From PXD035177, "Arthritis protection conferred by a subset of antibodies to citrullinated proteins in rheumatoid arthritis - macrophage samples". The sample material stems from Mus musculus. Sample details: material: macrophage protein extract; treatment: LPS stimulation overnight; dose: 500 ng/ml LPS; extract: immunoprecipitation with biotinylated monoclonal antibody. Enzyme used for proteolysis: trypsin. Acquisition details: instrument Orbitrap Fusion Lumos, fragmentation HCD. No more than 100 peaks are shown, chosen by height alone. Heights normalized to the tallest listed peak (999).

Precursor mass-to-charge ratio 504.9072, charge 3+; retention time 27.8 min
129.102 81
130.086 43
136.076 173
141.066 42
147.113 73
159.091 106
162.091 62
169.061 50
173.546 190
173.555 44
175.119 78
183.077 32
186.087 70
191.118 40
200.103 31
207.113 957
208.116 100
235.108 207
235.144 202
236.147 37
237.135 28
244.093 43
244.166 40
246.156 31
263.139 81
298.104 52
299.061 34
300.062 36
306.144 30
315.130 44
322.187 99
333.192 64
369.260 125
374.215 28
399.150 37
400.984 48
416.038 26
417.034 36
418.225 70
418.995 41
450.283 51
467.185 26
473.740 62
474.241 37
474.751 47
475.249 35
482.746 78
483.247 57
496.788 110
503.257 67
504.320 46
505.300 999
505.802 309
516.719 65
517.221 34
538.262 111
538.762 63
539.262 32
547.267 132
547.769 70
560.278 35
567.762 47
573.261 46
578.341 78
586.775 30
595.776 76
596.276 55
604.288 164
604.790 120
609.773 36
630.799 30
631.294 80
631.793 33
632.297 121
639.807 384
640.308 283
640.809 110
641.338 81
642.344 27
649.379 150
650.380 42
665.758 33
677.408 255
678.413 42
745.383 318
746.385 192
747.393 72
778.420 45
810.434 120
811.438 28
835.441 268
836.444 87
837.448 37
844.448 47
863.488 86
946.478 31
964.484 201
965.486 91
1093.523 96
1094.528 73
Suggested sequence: SFANEEGEAQKFR (confidence 0.99)
PTMs: none | Calculated monoisotopic mass: 1511.7005 Da | Intensity explained: 49% | From protein: Antigen peptide transporter 1 (Tap1, P21958) | Protein's organism: Mus musculus | Observed mass: 1511.700 Da
What each peak is: y1 175.119; int(AN) 186.087; int(AQ) 200.103; a2 207.113; a2 M+1 208.116; b2 235.108; int(NE) 244.093; b3 306.144; int(ANE) 315.130; y2 322.187; y7 2+ 418.225; y3 450.283; y8-H2O 2+ 473.740; y8-H2O 2+ M+1 474.241; y8 2+ 482.746; y8 2+ M+1 483.247; y9-H2O 2+ 538.262; y9-H2O 2+ M+1 538.762; y9-H2O 2+ M+2 539.262; y9 2+ 547.267; y9 2+ M+1 547.769; y4 578.341; y10-NH3 2+ 595.776; y10-NH3 2+ M+1 596.276; y10 2+ 604.288; y10 2+ M+1 604.790; y11-H2O 2+ 630.799; y11-NH3 2+ 631.294; y11-NH3 2+ M+1 631.793; y11 2+ 639.807; y11 2+ M+1 640.308; y11 2+ M+2 640.809; y5 649.379; y5 M+1 650.380; y6 778.420; y7 835.441; y7 M+1 836.444; y7 M+2 837.448; y8-H2O 946.478; y8 964.484; y8 M+1 965.486; y9 1093.523; y9 M+1 1094.528